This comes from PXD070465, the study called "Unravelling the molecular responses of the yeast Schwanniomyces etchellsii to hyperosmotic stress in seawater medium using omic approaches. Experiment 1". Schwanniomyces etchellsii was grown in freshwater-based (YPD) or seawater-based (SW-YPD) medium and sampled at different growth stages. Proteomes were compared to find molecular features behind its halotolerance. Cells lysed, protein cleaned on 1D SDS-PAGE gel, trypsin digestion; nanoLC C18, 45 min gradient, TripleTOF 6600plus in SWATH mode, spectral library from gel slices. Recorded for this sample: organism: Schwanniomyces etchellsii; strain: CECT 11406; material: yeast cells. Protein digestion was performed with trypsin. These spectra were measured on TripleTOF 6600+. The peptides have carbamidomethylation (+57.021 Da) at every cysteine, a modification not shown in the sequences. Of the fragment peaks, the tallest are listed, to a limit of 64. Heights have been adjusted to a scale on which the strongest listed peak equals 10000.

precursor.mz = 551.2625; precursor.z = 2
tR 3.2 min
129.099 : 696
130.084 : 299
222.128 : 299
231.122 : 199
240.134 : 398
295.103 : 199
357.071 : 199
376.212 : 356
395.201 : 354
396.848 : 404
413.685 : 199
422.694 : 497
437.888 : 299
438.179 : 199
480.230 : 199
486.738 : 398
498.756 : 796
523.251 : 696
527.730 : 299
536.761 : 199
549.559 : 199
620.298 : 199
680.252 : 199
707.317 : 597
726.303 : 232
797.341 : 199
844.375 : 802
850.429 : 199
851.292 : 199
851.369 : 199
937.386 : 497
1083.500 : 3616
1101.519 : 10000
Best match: EKHSEDAASK
Conf.: 0.99
Competing matches: -
Modifications: none | Calculated monoisotopic mass: 1100.5098 Da | Error: +0.6 ppm | Intensity explained: 61% | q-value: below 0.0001 | Measured neutral mass: 1100.510 Da | Stretches of unproven order: S4-D6, A8-K10
Fragment annotation: 376.212 [y4], 707.317 [y7], 844.375 [y8], 422.694 [y8++], 486.738 [y9++], 395.201 [b3], 726.303 [b6], 797.341 [b7], 130.084 [y1-NH3], 413.685 [y8-H2O++], 240.134 [b2-H2O], 937.386 [b9-H2O], 1101.519 [p]